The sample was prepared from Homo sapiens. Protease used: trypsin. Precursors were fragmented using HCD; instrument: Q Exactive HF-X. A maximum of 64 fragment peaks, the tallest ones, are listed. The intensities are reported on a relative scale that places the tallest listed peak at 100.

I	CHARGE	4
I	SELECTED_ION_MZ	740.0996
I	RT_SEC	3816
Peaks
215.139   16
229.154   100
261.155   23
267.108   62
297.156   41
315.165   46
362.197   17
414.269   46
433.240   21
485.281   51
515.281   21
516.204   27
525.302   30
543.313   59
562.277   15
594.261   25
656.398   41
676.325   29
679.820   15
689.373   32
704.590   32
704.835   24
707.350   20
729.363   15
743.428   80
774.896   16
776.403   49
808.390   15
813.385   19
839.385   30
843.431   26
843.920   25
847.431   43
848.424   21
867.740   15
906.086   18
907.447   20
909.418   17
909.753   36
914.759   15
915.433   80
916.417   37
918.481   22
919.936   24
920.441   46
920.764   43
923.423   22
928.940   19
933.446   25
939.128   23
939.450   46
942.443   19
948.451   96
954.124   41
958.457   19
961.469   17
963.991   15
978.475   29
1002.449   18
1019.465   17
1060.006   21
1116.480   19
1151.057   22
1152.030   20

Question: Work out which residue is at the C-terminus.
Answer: Lysine (K)

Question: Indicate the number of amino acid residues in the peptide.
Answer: Residues: 27.

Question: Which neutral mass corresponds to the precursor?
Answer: A neutral mass of 2956.369 Da follows from (m/z − 1.00728) × 4.

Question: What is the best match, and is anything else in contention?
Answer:
1. PTGTYHGDSDLQLDRISVYYNEATGGK - almost certain

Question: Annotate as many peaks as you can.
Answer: 261.16 [y3]; 362.20 [y4]; 433.24 [y5]; 516.20 [b10++]; 562.28 [y6]; 676.33 [y7]; 729.36 [y13++]; 813.39 [y22+++]; 839.39 [y8]; 843.43 [y15++]; 867.74 [y23+++]; 907.45 [y16++]; 919.94 [b17-H2O++]; 920.44 [y25+++]; 928.94 [b17++]; 954.12 [y26+++]; 963.99 [y17++]; 978.48 [b18++]; 1002.45 [y9]; 1060.01 [b19++]; 1151.06 [y21++]

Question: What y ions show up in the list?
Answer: y3, y4, y5, y6, y7, y8, y9, y13, y15, y16, y17, y21, y22, y23, y25 and y26.

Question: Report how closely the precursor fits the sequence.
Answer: The computed m/z is 740.1032; the error is therefore -4.9 ppm.

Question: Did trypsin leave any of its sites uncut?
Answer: Yes, 1; the enzyme did not cut after R15.